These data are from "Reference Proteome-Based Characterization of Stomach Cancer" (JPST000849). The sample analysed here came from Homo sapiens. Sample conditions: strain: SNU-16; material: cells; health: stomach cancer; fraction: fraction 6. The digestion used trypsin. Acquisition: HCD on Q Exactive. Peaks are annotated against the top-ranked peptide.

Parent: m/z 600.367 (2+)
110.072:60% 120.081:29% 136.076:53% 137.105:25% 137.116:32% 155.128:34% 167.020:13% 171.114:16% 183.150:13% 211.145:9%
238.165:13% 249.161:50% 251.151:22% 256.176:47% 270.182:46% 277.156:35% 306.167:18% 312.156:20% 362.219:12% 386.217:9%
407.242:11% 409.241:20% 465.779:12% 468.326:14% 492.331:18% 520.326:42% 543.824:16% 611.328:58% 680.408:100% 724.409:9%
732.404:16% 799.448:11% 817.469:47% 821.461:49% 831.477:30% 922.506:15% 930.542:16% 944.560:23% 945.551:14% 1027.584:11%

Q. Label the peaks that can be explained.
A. 155.128 y1, 256.176 y2, 468.326 y4, 680.408 y6, 817.469 y7, 409.241 y7++, 930.542 y8, 465.779 y8++, 543.824 y10++, 171.114 b2, 270.182 b3, 520.326 b5, 732.404 b7, 831.477 b8, 944.560 b9, 137.116 y1-H2O, 238.165 y2-H2O, 799.448 y7-H2O, 1027.584 b10-H2O, 492.331 a5, 251.151 int. LH, 312.156 int. PDV, 407.242 int. GVLH, 110.072 imm. H

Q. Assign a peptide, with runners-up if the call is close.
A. {"LGVLHPDVITK(+8.01)": "99%"}

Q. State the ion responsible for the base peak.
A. The identity of the m/z 680.408 peak is y6: the last 6 residues (PDVITK), charge 1+.

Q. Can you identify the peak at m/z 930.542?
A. m/z 930.542 is labelled y8, which refers to the last 8 residues (LHPDVITK), charge 1+.